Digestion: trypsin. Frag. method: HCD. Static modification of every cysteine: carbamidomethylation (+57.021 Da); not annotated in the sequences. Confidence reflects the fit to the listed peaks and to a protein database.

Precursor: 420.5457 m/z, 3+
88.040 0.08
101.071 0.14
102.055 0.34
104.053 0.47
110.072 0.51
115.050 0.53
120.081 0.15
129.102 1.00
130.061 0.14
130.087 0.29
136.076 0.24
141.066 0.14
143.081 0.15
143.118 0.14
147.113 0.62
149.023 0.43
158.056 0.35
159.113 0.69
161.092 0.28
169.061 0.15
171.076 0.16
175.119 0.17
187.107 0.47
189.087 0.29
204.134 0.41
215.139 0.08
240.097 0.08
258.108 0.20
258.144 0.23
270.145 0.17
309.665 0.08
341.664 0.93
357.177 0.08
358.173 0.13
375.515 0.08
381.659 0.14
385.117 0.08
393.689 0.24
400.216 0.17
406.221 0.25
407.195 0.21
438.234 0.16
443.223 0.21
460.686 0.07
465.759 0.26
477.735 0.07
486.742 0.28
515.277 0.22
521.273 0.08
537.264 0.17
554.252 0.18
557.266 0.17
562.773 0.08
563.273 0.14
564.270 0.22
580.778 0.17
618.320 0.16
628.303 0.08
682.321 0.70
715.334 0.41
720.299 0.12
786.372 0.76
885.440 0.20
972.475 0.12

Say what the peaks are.
| m/z | ion |
|---|---|
| 147.113 | y1 |
| 204.134 | y2 |
| 557.266 | y5 |
| 628.303 | y6 |
| 715.334 | y7 |
| 358.173 | y7++ |
| 786.372 | y8 |
| 393.689 | y8++ |
| 885.440 | y9 |
| 443.223 | y9++ |
| 972.475 | y10 |
| 486.742 | y10++ |
| 537.264 | y11++ |
| 580.778 | y12++ |
| 187.107 | b2 |
| 129.102 | y1-H2O |
| 130.087 | y1-NH3 |
| 477.735 | y10-H2O++ |
| 270.145 | b3-H2O |
| 357.177 | b4-H2O |
| 159.113 | a2 |
| 258.144 | int(SVA) |
| 88.040 | imm. D |
| 110.072 | imm. H |

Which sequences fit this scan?
VSTSVASAHTDGK
Chance of being right: 99%

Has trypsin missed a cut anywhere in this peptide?
Missed cleavages: none.

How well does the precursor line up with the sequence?
Expected m/z 420.5457; deviation -0.1 ppm.

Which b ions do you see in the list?
b2.